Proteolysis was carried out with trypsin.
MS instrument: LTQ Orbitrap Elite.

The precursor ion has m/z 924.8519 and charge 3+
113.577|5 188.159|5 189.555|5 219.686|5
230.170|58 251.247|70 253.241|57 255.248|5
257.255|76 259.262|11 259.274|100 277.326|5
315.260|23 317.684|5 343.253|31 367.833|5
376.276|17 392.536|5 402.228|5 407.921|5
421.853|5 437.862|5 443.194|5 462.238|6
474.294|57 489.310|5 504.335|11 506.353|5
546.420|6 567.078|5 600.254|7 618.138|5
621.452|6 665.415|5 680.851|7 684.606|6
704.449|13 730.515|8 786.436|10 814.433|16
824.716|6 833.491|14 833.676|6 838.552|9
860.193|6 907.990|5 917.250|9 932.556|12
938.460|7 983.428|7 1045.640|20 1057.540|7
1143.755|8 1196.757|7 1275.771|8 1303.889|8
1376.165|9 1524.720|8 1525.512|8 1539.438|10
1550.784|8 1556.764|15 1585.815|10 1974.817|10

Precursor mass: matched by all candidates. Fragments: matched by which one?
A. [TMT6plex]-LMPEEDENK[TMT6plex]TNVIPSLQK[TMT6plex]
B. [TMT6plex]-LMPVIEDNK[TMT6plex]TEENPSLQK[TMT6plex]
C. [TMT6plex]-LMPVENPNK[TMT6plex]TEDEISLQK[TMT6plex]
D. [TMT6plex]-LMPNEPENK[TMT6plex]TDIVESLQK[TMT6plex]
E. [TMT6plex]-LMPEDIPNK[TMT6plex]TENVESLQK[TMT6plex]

D; [TMT6plex]-LMPNEPENK[TMT6plex]TDIVESLQK[TMT6plex]. Count of matched b and y ions: 5 for A, 5 for B, 5 for C, 9 for D and 7 for E.

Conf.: 0.99
Peak identities: cleaved tag at 230.170, a1 at 315.260, b1 at 343.253, y1 at 376.276, b2 at 474.294, y2 at 504.335, y4 at 704.449, a5 at 786.436, b5 at 814.433, y5 at 833.491, y6 at 932.556, y7 at 1045.640